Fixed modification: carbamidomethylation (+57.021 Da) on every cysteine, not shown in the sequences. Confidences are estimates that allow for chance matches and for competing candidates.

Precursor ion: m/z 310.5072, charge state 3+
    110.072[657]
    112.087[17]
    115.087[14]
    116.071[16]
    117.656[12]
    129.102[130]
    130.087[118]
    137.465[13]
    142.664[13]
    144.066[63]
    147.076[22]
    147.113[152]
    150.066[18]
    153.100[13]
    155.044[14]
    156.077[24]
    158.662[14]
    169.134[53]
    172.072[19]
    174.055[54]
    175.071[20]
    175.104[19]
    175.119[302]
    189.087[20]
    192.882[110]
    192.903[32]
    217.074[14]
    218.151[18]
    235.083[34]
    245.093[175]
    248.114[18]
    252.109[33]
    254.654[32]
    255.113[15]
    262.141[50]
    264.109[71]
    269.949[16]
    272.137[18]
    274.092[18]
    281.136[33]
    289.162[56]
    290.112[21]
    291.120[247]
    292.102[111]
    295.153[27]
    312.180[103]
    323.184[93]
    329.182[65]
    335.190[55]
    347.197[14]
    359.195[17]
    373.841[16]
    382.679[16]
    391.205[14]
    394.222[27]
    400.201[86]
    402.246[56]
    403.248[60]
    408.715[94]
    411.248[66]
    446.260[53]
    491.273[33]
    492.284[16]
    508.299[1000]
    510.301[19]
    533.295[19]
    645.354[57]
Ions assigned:
| m/z | ion |
|---|---|
| 175.12 | y(1) +R |
| 312.18 | y(2) +H |
| 411.25 | y(3) +V |
| 508.30 | y(4) +P |
| 254.65 | y(4)++ |
| 645.35 | y(5) +H |
| 323.18 | y(5)++ |
| 408.72 | y(7)++ +GN |
| 295.15 | y(2)-NH3 |
| 394.22 | y(3)-NH3 |
| 491.27 | y(4)-NH3 |
| 400.20 | y(7)-NH3++ |
| 153.10 | b(2)-H2O |
| 172.07 | internal GN |
| 252.11 | internal NH |
| 110.07 | imm(H) |
| 112.09 | imm(R-NH3) |
Call: LGNHPVHR [high]
PTMs: none; Calculated mass: 928.4991 Da; Explained intensity: 54%; Backbone bonds with an ion: 6 of 7; Protein: Complement C1r subcomponent-like protein (C1RL, Q9NZP8); Order taken from the database: G2-N3

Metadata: Biological source: Homo sapiens. The sample: material: serum. The digesting enzyme was trypsin. Dissociation method: HCD.